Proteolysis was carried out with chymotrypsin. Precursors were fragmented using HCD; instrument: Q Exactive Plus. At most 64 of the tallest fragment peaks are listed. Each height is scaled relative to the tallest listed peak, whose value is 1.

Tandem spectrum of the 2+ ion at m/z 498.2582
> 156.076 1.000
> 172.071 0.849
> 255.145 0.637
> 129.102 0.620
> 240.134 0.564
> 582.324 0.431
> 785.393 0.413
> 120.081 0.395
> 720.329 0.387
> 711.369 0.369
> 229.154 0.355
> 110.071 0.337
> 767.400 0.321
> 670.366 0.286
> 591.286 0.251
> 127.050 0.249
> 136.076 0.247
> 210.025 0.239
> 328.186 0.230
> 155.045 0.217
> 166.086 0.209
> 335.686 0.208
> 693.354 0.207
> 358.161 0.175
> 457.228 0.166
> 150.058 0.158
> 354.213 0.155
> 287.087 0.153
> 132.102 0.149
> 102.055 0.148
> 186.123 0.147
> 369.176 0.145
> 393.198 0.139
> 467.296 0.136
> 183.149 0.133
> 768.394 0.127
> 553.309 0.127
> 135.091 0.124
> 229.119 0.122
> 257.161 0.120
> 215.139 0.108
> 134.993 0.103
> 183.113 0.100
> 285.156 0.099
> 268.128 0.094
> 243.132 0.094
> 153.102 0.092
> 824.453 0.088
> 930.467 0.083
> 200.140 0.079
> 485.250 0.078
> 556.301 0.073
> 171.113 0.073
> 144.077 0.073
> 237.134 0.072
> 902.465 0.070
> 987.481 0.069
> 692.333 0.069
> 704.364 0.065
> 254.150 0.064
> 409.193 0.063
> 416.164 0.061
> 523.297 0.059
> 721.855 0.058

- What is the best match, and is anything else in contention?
  - GNIEDLVVH, probability 90%

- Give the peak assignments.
  156.076 y_1, 172.071 b_2, 255.145 y_2, 582.324 y_5, 711.369 y_6, 110.071 imm H, 328.186 DLV internal, 155.045 b_2-NH3, 693.354 y_6-H2O, 358.161 IED internal, 457.228 EDLV internal, 354.213 y_3, 102.055 imm E, 467.296 y_4, 257.161 a_3, 285.156 b_3, 268.128 b_3-NH3, 824.453 y_7, 144.077 a_2, 237.134 y_2-H2O

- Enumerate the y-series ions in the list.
  y1, y2, y3, y4, y5, y6 and y7.

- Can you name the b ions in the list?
  b2 and b3.

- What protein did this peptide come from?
  Alkyldihydroxyacetonephosphate synthase, peroxisomal (AGPS, O00116), residues 327 to 335.

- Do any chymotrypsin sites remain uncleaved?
  The missed-cleavage count is 1, with no cut after L6.